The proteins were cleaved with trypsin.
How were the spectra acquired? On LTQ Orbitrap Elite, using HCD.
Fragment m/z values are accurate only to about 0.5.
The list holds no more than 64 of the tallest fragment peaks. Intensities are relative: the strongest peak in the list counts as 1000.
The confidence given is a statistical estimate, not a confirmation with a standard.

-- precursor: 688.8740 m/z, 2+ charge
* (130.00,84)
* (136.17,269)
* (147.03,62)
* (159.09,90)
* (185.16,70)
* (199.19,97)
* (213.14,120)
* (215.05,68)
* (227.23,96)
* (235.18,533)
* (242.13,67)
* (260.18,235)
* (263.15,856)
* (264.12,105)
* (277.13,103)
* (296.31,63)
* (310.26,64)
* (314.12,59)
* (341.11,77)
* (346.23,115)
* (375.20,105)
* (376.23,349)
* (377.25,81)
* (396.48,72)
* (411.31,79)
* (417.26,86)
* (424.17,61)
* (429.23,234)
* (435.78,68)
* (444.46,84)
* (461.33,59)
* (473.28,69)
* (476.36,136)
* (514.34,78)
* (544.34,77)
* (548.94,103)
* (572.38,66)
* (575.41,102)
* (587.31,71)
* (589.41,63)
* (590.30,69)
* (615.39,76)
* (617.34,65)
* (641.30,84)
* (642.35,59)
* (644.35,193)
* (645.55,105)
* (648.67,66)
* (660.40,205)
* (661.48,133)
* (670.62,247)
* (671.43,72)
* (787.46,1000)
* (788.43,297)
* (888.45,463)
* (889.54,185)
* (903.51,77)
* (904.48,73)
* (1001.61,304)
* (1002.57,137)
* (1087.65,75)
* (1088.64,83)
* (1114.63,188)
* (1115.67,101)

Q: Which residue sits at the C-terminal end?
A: K = lysine.

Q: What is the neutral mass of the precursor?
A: 1375.733 Da [(m/z − 1.00728) × 2].

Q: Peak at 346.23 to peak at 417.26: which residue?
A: They sit 71.03 apart, and that matches alanine (A) (residue mass 71.04).

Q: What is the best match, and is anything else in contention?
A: VYILTPDSAAAQK
Probability: 0.99

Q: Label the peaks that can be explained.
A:
136.17  Y immonium
147.03  y1
235.18  a2
263.15  b2
346.23  y3
376.23  b3
377.25  b3 M+1
417.26  y4
435.78  y9-H2O(2+)
461.33  a4
548.94  y11-H2O(2+)
572.38  b5-H2O
575.41  y6
590.30  b5
787.46  y8
788.43  y8 M+1
888.45  y9
889.54  b8
1001.61  y10
1002.57  y10 M+1
1114.63  y11
1115.67  y11 M+1

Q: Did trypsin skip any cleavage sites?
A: None were missed.

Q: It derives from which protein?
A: Polyribonucleotide nucleotidyltransferase (pnp, B8I2R5, Ruminiclostridium cellulolyticum), residues 596 to 608.